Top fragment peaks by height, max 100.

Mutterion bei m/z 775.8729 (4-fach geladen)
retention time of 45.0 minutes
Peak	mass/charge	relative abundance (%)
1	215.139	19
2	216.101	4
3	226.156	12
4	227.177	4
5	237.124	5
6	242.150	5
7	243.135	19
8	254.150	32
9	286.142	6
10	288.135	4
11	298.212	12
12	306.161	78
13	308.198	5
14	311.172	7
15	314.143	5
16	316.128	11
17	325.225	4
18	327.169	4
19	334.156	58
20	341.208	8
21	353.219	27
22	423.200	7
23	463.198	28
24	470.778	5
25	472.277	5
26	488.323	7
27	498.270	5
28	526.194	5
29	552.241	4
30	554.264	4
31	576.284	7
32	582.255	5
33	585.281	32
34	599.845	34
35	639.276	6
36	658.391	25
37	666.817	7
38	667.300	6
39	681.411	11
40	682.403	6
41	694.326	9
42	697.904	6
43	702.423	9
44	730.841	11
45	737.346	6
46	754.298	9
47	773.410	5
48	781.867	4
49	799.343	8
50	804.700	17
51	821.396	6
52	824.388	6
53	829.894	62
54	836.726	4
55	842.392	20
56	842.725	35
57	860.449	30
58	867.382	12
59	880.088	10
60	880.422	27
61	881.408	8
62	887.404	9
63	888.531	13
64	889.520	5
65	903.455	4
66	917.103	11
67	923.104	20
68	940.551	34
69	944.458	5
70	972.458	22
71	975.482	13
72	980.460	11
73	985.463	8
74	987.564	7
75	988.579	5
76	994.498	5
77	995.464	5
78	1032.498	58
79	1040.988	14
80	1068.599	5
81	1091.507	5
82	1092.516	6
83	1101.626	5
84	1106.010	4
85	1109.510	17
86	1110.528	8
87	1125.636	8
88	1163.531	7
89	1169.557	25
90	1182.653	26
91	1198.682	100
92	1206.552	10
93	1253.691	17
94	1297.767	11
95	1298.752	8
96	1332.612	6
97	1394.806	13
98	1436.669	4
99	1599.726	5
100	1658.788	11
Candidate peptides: {"FWEIISDEHGIDPTGAYHGDSDLQLER": "near certain, 99%"}
PTMs: none
Theoretical neutral mass: 3099.4210 Da
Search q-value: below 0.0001
Protein: Tubulin beta chain (GEV33_009963, A0A8J6H6I7)
Residues: 20-46
Stretches of unproven order: F1-W2, S6-D7, G10-I11, P13-T14, G15-A16, L23-R27
Peak assignments:
m/z 658.391: y(5)
m/z 773.410: y(6)
m/z 860.449: y(7)
m/z 975.482: y(8)
m/z 1032.498: y(9)
m/z 1169.557: y(10)
m/z 585.281: y(10)(2+)
m/z 1332.612: y(11)
m/z 666.817: y(11)(2+)
m/z 730.841: y(13)(2+)
m/z 1658.788: y(15)
m/z 829.894: y(15)(2+)
m/z 887.404: y(16)(2+)
m/z 972.458: y(18)(2+)
m/z 1040.988: y(19)(2+)
m/z 694.326: y(19)(3+)
m/z 737.346: y(20)(3+)
m/z 1206.552: y(22)(2+)
m/z 804.700: y(22)(3+)
m/z 842.392: y(23)(3+)
m/z 880.088: y(24)(3+)
m/z 923.104: y(25)(3+)
m/z 334.156: b(2)
m/z 463.198: b(3)
m/z 576.284: b(4)
m/z 306.161: a(2)
m/z 215.139: internal-EI-CO
m/z 227.177: internal-II
m/z 242.150: internal-LQ
m/z 243.135: internal-EI
m/z 286.142: internal-GID
m/z 288.135: internal-WE-CO
m/z 316.128: internal-WE
m/z 327.169: internal-PTGA
m/z 423.200: internal-HGID
m/z 842.725: y(23)(3+) iso1
m/z 880.422: y(24)(3+) iso1

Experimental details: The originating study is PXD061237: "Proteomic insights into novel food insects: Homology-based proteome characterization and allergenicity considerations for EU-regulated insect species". Recorded for this sample: material: dried whole insect powder. Digestion: trypsin. The instrument in this experiment was Q Exactive HF.